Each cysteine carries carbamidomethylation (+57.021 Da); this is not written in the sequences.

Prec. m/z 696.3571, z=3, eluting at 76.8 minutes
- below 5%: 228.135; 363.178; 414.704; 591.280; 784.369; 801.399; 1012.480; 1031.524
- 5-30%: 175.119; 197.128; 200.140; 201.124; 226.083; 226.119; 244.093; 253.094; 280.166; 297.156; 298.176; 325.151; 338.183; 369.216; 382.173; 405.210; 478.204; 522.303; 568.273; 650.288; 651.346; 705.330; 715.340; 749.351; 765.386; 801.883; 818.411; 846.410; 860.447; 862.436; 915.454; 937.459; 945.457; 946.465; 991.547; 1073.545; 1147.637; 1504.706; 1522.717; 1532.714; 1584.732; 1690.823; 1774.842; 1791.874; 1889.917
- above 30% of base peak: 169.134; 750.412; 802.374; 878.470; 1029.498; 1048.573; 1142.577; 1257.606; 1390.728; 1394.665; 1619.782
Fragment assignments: [(175.119, "y1"), (405.210, "y3"), (568.273, "y4"), (715.340, "y5"), (802.374, "y6"), (915.454, "y7"), (1029.498, "y8"), (1142.577, "y9"), (1257.606, "y10"), (1394.665, "y11"), (1522.717, "y12"), (1619.782, "y13"), (1690.823, "y14"), (1791.874, "y15"), (197.128, "b2"), (784.369, "y6-H2O"), (1012.480, "y8-NH3"), (1504.706, "y12-H2O"), (801.399, "y13-H2O++"), (801.883, "y13-NH3++"), (1774.842, "y15-NH3"), (937.459, "y16-NH3++"), (169.134, "a2"), (200.140, "IN-CO internal"), (201.124, "VT internal"), (226.119, "PQ internal"), (228.135, "IN internal"), (253.094, "HD internal"), (280.166, "PVT-H2O internal"), (297.156, "APQ internal"), (298.176, "PVT internal"), (363.178, "PQH internal"), (369.216, "PVTA internal"), (478.204, "PQHD internal"), (705.330, "PQHDIN internal")]
Shortlist: {"VPVTAPQHDINLSFYTER": "99%"}
Chemical formula: C94H143N25O29; Calculated mass: 2086.0484 Da; Intensity explained: 62%; Bond coverage: 15 of 17; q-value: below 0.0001; From protein: Uncharacterized protein (g.27317, A0A1B6H2Y5); Location: 236-253; Observed mass: 2086.049 Da; Stretches of unproven order: V1-P2, T16-E17
Likely interfering peptide: ENVGLQVEAIYR [z=2] - b2 244.093, y2 338.183, y4 522.303, y5 651.346, y6 750.412, y7 878.470, y9 1048.573

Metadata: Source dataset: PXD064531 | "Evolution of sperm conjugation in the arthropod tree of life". Experimental condition: organism: Cuerna striata; material: spermatostyles (pooled from several males); extract: SDS-PAGE gel slice, in-gel tryptic digest; fraction: gel slice 2. The peptides result from digestion with trypsin. The data come from Orbitrap Fusion Lumos.